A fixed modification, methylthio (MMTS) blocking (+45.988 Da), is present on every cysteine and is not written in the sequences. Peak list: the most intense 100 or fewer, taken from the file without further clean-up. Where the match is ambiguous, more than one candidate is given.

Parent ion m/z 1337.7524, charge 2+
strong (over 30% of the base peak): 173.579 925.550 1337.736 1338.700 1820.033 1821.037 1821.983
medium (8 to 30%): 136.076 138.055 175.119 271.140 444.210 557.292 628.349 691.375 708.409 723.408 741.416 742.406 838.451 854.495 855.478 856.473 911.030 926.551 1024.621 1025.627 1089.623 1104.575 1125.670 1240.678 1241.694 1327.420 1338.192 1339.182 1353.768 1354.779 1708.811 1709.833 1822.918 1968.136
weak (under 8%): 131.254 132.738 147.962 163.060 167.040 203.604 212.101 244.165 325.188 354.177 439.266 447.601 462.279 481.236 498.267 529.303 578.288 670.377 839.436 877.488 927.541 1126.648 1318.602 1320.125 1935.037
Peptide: AAQINPLFPGQALLDTVPEIQALVR 90%
Modified residues: none; Theoretical neutral mass: 2673.4854 Da; Mass error: +1.8 ppm; Intensity explained: 35%; Bond coverage: 10 of 24; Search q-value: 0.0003; From protein: 2-oxoadipate dehydrogenase complex component E1 (Dhtkd1, A2ATU0); Species: Mus musculus; Measured neutral mass: 2673.490 Da
Ions assigned:
175.119: y1
925.550: y8
1024.621: y9
1125.670: y10
1240.678: y11
1353.768: y12
1820.033: y17
271.140: b3
498.267: b5
708.409: b7
855.478: b8
481.236: b5-NH3
578.288: b6-NH3
691.375: b7-NH3
838.451: b8-NH3
325.188: int. INP
354.177: int. PGQA
926.551: y8 isotope
1025.627: y9 isotope
1354.779: y12 isotope
1821.037: y17 isotope
Further peaks fit a co-eluting peptide: SLQDIIAILGMDELSEEDKLTVSR [z=2] - b4 444.210, b5 557.292, b6 670.377, b7 741.416, b8 854.495, y15 1708.811

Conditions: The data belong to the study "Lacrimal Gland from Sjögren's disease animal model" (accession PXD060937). The sample material stems from Mus musculus. Conditions of this sample: material: lacrimal gland; strain: NOR/LtJ (NOD-derived); health: Sjögren's disease model (dry eye); time: 38 weeks of age; extract: urea lysate, S-Trap tryptic digest. Proteins were digested with trypsin. Acquired on Orbitrap Fusion ETD with HCD.